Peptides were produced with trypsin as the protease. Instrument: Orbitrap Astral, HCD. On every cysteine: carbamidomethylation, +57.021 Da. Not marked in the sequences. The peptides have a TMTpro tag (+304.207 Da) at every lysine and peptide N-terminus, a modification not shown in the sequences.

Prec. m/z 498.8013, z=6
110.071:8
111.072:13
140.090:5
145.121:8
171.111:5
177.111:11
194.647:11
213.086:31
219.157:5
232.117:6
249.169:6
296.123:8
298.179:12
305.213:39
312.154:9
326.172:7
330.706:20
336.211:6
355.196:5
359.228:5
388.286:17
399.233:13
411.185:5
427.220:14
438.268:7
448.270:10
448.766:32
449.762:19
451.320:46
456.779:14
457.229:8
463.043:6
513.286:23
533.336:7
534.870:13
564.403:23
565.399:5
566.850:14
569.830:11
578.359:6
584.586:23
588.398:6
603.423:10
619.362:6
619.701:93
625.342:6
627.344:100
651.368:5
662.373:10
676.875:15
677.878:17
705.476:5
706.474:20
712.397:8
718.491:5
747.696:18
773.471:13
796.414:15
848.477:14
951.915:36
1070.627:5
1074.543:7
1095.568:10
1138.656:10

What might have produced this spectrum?
* QQVHVELDVAKPDLTAALK: 99%

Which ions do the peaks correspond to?
b(8)++	627.344
y(1)	451.320
whole tag	305.213
b(5)++	448.766
y(2)	564.403
b(6)++	513.286
y(4)	706.474
prec++++	747.696
b(9)++	676.875
y(8)++	566.850
internal-PDLT	427.220
b(4)++	399.233
b(7)++	569.830
b(7)	1138.656
b(10)++	712.397
H immonium	110.071
internal-VELD	457.229
a(2)	533.336
internal-PDL	326.172
b(11)+++	619.362

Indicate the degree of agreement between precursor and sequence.
A theoretical m/z of 498.8012 puts the error at +0.2 ppm.